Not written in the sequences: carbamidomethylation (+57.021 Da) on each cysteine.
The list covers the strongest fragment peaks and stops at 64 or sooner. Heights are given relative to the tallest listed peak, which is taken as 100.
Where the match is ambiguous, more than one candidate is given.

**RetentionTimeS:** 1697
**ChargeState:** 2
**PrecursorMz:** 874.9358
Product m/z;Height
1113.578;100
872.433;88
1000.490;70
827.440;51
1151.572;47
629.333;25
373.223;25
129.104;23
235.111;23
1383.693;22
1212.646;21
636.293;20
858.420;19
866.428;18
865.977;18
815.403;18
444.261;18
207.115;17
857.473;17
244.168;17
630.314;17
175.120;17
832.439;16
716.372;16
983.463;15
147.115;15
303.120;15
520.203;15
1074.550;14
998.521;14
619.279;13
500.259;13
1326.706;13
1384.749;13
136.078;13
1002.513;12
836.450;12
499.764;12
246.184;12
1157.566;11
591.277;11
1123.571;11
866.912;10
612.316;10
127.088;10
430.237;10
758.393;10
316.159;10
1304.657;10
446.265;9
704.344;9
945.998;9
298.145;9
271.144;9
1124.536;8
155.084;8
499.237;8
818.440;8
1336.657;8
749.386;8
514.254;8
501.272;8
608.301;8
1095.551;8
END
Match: AYMGNVLQGGEGQAPTR
Certainty: 0.99
Competing matches: nothing close
Formula: C73H117N23O25S
Calculated monoisotopic mass: 1747.8312 Da
Precursor error: +14.8 ppm
Matched intensity: 49%
From protein: Acetyl-CoA acetyltransferase, mitochondrial (ACAT1, P24752)
Residues: 89-105
Species: Homo sapiens
Termini: one end was not made by the enzyme
Order not fixed by the main ion series: A1-Y2, G12-Q13, P15-T16
Peaks accounted for: immonium Y 136.078; y1+ 175.120; a2+ 207.115; b2+ 235.111; int(GNV) 271.144; y3+ 373.223; y4+ 444.261; y6-NH3+ 612.316; y6+ 629.333; b6+ 636.293; b7+ 749.386; y7+ 758.393; y8+ 815.403; precursor-NH3++ 866.428; y9+ 872.433; y10-NH3+ 983.463; y10+ 1000.490; y11-H2O+ 1095.551; y11+ 1113.578; y12+ 1212.646; y13+ 1326.706; y14+ 1383.693

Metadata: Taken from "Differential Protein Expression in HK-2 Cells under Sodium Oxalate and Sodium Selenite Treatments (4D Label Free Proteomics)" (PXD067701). Sample: Homo sapiens. Sample details: strain: HK-2; material: cells. The proteins had been digested by trypsin. MS instrument: Q Exactive | fragmentation: HCD.